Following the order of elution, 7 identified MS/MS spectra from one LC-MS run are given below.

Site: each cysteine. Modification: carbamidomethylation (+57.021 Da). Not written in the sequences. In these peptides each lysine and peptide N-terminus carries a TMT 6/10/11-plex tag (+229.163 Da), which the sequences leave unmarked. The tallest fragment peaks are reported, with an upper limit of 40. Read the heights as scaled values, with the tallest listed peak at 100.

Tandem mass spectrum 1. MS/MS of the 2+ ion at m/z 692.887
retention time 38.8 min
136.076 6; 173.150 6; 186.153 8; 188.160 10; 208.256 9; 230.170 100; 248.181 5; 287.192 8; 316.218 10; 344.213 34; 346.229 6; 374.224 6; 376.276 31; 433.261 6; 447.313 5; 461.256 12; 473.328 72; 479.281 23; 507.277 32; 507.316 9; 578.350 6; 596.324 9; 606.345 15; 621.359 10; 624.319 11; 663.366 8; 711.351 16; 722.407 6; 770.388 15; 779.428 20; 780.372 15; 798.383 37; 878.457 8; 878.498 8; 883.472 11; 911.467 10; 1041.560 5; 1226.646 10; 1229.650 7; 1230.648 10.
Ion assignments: whole tag at 230.170 | b1 at 344.213 | b2 at 507.277 | y1 at 376.276 | a2 at 479.281 | y5 at 779.428 | b3 at 606.345 | a1 at 316.218 | y3 at 621.359 | y2 at 507.316 | b4 at 663.366 | b6 at 878.457 | y6 at 878.498 | immonium Y at 136.076 | a3 at 578.350 | y4 at 722.407 | y7 at 1041.560
ID: NYVGTNMK
Chance of being right: 0.99
Further peaks fit a co-eluting peptide: GSSYSSIPK (2+), giving b2 at 374.224 | b3 at 461.256 | y2 at 473.328 | b4 at 624.319 | b5 at 711.351 | b6 at 798.383 | b7 at 911.467

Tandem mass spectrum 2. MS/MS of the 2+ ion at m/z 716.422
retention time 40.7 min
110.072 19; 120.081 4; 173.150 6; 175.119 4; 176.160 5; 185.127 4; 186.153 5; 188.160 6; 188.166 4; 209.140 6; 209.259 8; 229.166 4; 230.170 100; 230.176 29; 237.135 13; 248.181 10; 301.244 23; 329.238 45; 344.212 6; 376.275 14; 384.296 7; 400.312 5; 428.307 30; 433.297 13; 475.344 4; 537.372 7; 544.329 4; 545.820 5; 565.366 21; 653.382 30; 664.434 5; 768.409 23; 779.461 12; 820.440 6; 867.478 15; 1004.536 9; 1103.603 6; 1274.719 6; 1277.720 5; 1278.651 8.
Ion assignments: whole tag at 230.170 | immonium H at 110.072 | y1 at 376.275 | b5 at 820.440 | b1 at 344.212 | b3 at 544.329 | y2 at 475.344 | immonium F at 120.081
ID: NVTFEHVK
Chance of being right: 0.90

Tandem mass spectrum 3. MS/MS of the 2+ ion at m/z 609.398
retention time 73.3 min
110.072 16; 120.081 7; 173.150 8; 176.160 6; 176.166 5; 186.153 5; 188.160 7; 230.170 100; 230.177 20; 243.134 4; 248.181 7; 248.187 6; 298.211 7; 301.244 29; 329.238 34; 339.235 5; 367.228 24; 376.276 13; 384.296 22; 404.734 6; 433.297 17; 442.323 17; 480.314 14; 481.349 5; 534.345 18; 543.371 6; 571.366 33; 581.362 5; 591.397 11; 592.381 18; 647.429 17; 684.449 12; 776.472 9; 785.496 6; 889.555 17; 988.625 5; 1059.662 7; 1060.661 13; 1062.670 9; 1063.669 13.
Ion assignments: whole tag at 230.170 | b1 at 329.238 | b3 at 571.366 | a1 at 301.244 | y3 at 534.345 | y6 at 889.555 | y2 at 433.297 | y4 at 647.429 | b2 at 442.323 | y1 at 376.276 | b4 at 684.449 | y5 at 776.472 | a3 at 543.371 | b5 at 785.496
ID: VLELTGK
Chance of being right: 0.99

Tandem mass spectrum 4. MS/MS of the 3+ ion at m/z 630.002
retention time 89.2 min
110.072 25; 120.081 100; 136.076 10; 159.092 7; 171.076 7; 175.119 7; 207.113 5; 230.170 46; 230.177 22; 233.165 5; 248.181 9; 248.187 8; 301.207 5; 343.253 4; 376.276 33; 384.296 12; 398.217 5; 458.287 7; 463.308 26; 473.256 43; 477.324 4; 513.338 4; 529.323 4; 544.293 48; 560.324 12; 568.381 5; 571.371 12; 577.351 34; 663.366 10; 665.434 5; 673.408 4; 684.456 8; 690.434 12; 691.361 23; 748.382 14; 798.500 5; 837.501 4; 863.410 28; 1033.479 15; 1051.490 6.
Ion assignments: immonium F at 120.081 | b4 at 544.293 | whole tag at 230.170 | b3 at 473.256 | y3 at 577.351 | y1 at 376.276 | b7 at 863.410 | y2 at 463.308 | b5 at 691.361 | b9-18 at 1033.479 | b6 at 748.382 | y4 at 690.434 | y3-17 at 560.324 | a5 at 663.366 | b9 at 1051.490 | b1 at 301.207 | y4-17 at 673.408 | y5 at 837.501
ID: AGDAFGDTSFLNSK
Chance of being right: 0.99

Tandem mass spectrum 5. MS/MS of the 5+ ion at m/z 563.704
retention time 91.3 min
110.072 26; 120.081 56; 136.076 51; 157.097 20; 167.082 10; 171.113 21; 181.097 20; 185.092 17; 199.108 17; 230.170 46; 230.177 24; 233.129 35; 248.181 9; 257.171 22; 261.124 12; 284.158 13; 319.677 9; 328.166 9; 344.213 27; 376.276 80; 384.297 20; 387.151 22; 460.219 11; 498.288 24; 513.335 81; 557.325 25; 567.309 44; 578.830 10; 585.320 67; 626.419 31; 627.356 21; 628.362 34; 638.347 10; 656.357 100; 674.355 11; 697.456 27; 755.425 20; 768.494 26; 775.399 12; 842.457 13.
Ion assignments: b6 at 656.357 | y2 at 513.335 | y1 at 376.276 | b5 at 585.320 | immonium F at 120.081 | immonium Y at 136.076 | whole tag at 230.170 | b5-18 at 567.309 | internal PY-28 at 233.129 | a6 at 628.362 | y3 at 626.419 | b2 at 344.213 | y4 at 697.456 | y5 at 768.494 | immonium H at 110.072 | a5 at 557.325 | b4 at 498.288 | y2^2 at 257.171 | internal PSSD at 387.151 | y10^2 at 627.356 | internal AV at 171.113 | internal PT-18 at 181.097 | b7 at 755.425 | internal SP-28 at 157.097 | internal PT at 199.108 | internal SP at 185.092 | b8 at 842.457 | internal VSP at 284.158 | internal PY at 261.124 | internal PTFN at 460.219 | b6-18 at 638.347 | y9^2 at 578.830 | internal SP-18 at 167.082
ID: GGPGSAVSPYPTFNPSSDVAALHK
Chance of being right: 0.99

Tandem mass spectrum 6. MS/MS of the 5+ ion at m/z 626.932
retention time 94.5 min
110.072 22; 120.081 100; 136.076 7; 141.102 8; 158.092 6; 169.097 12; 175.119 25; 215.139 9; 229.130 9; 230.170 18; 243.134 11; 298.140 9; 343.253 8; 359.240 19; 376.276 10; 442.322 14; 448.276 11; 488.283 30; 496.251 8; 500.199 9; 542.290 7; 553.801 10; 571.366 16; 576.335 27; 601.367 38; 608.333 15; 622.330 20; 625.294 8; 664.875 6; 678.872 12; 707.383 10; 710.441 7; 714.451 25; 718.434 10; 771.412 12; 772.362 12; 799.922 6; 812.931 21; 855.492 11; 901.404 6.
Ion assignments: immonium F at 120.081 | y5 at 601.367 | y4 at 488.283 | y6 at 714.451 | y1 at 175.119 | immonium H at 110.072 | b12-18^2 at 812.931 | b8^2 at 622.330 | y3 at 359.240 | whole tag at 230.170 | b3 at 571.366 | b2 at 442.322 | b11^2 at 771.412 | internal PA at 169.097 | b9^2 at 678.872 | b5 at 855.492 | internal LE at 243.134 | b10^2 at 707.383 | b4 at 718.434 | b7^2 at 553.801 | y2-17 at 229.130 | internal PAESD at 500.199 | internal PAE at 298.140 | internal LE-28 at 215.139 | b1 at 343.253 | internal PA-28 at 141.102 | y1-17 at 158.092
ID: IVEFHHNHIGQTPAESDFQLLEIAR
Chance of being right: 0.99
Further peaks fit a co-eluting peptide: FAQPGTFEFEYASR (3+), giving b2 at 448.276 | y4 at 496.251 | b3 at 576.335 | y5 at 625.294 | y6 at 772.362 | y7 at 901.404

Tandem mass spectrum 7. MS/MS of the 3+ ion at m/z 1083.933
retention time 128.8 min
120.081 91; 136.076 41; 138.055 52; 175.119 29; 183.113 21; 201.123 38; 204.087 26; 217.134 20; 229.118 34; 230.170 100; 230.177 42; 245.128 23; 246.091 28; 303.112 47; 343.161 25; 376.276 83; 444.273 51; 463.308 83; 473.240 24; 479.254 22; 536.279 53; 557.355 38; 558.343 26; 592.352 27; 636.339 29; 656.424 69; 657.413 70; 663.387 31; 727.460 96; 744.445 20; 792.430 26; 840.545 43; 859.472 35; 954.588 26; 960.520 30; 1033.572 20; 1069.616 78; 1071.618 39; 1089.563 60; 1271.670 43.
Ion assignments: whole tag at 230.170 | y2 at 463.308 | y1 at 376.276 | b4 at 657.413 | b8 at 1089.563 | b10-18 at 1271.670 | b6 at 859.472 | y4 at 663.387 | b7 at 960.520 | y3 at 592.352 | b3 at 558.343 | y5 at 792.430 | b5 at 744.445 | y7 at 1033.572
ID: QTVVSDTELSIVESSVISLLQEAESK
Chance of being right: 0.90

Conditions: Species of origin: Homo sapiens. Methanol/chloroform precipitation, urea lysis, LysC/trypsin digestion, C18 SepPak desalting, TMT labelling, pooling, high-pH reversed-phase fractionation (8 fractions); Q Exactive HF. Sample conditions: run type: fraction series; material: cells; fraction: 5. Proteolysis was carried out with trypsin. The measurements used Q Exactive HF as the mass spectrometer and HCD for fragmentation.